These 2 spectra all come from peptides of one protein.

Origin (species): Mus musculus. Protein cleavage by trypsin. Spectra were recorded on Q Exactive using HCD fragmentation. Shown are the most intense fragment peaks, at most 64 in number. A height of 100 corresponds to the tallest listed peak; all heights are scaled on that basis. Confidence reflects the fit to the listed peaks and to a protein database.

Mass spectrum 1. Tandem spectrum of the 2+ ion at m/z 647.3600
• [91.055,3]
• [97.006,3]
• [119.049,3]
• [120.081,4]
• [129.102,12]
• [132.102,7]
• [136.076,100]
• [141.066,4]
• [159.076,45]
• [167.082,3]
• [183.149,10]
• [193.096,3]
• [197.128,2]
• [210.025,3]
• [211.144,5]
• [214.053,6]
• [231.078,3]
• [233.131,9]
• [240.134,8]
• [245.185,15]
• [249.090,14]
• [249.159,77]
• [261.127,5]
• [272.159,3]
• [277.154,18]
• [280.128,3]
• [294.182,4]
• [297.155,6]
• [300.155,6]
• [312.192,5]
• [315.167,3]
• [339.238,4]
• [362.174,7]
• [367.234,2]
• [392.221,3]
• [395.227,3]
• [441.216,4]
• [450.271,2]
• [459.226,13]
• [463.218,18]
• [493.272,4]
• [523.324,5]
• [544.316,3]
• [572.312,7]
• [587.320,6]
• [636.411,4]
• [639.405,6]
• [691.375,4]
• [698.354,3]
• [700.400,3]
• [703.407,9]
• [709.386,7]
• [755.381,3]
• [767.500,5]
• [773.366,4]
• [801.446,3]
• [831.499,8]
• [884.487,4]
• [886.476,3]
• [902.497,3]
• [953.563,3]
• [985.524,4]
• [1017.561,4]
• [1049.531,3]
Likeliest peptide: YLE[+57.0215]KPITM[+15.9949]LL [0.90]
Peak labels:
132.102: y1
136.076: Imm-Y
183.149: PI-28 internal
211.144: PI internal
231.078: TM[+15.9949]-18 internal
233.131: M[+15.9949]L-28 internal
245.185: y2
249.090: TM[+15.9949] internal
249.159: a2
261.127: M[+15.9949]L internal
272.159: LE[+57.0215]-28 internal
277.154: b2
294.182: PIT-18 internal
297.155: E[+57.0215]K-18 internal
300.155: LE[+57.0215] internal
312.192: PIT internal
315.167: E[+57.0215]K internal
339.238: KPI internal
362.174: ITM[+15.9949] internal
392.221: y3
459.226: PITM[+15.9949] internal
463.218: b3
493.272: y4
572.312: PITM[+15.9949]L internal
639.405: y6-64
703.407: y6
767.500: y7-64
801.446: b6
831.499: y7
884.487: b7-18
902.497: b7
953.563: y8-64
1017.561: y8
1049.531: b8

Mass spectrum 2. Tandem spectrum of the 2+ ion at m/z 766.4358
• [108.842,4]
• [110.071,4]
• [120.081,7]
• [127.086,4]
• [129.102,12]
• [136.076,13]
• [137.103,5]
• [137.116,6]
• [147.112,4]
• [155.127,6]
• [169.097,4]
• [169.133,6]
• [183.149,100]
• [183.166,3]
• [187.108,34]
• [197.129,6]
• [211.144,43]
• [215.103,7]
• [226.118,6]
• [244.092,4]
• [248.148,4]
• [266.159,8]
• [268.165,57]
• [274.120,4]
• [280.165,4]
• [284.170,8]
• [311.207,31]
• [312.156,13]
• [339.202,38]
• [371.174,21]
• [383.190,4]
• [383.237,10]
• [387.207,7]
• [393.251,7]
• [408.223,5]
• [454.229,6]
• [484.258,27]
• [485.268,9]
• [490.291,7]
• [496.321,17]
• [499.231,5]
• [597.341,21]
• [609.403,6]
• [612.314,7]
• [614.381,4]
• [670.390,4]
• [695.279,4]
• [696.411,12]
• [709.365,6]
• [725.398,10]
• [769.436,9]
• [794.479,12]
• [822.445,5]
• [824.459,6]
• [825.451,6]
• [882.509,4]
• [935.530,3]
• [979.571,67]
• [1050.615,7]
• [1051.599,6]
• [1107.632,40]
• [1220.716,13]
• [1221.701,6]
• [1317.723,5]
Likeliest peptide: DVPLGAPLC[+57.0215]IIVEK[+8.0142] [0.99]
Peak labels:
137.116: y1-18
155.127: y1
187.108: a2
215.103: b2
226.118: GAP internal
266.159: y2-18
268.165: PLG internal
284.170: y2
312.156: b3
339.202: PLGA internal
371.174: PLC[+57.0215] internal
383.237: y3
387.207: LC[+57.0215]I internal
484.258: PLC[+57.0215]I internal
490.291: y8(2+)
496.321: y4
597.341: PLC[+57.0215]II internal
609.403: y5
696.411: PLC[+57.0215]IIV internal
769.436: y6
882.509: y7
979.571: y8
1050.615: y9
1107.632: y10
1220.716: y11

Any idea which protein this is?
Dihydrolipoyllysine-residue acetyltransferase component of pyruvate dehydrogenase complex, mitochondrial (Dlat, Q8BMF4).

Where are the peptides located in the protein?
DVPLGAPLCIIVEK (282-295), YLEKPITMLL (633-642).

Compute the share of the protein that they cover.
The peptides include 24 of the 642 residues of the protein (4%).